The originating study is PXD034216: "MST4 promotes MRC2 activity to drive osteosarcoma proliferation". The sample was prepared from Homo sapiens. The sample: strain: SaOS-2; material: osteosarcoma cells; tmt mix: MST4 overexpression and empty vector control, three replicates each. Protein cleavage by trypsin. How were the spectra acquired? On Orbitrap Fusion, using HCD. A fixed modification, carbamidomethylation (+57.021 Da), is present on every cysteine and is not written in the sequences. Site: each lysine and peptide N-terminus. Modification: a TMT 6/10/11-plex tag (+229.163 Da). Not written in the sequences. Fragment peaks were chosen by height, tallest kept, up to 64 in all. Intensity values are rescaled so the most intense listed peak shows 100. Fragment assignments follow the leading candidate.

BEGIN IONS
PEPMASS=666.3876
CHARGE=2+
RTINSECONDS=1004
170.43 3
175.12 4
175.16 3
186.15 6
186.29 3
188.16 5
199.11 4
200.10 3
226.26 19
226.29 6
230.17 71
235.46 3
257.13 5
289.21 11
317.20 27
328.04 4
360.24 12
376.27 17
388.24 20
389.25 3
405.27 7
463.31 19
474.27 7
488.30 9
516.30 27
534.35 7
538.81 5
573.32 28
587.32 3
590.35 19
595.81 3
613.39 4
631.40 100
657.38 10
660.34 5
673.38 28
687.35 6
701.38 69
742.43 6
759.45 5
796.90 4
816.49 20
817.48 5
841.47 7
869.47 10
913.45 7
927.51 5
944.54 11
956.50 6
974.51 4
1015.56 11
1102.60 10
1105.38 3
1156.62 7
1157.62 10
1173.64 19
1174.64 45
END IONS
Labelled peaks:
631.40: y4
230.17: whole tag
701.38: b5
573.32: b4
673.38: a5
516.30: b3
317.20: b1
388.24: b2
463.31: y2
376.27: y1
360.24: a2
944.54: y7
1015.56: y8
289.21: a1
869.47: b7
657.38: precursor-18^2
488.30: a3
841.47: a7
534.35: y3
742.43: y5-17
956.50: b8
927.51: y7-17
759.45: y5
257.13: internal-AQG
613.39: y4-18
200.10: internal-AQ
Plausible peptides:
- SAQGQPASK	firm, 99%
Molecular formula: C51[13C]8H100N14[15N]2O18; Theoretical neutral mass: 1330.7611 Da; Error: -0.3 ppm; Intensity explained: 68%; Cleavages seen: 8 of 8; Protein match: DNA-binding protein SMUBP-2 (IGHMBP2, P38935); Residues: 843-851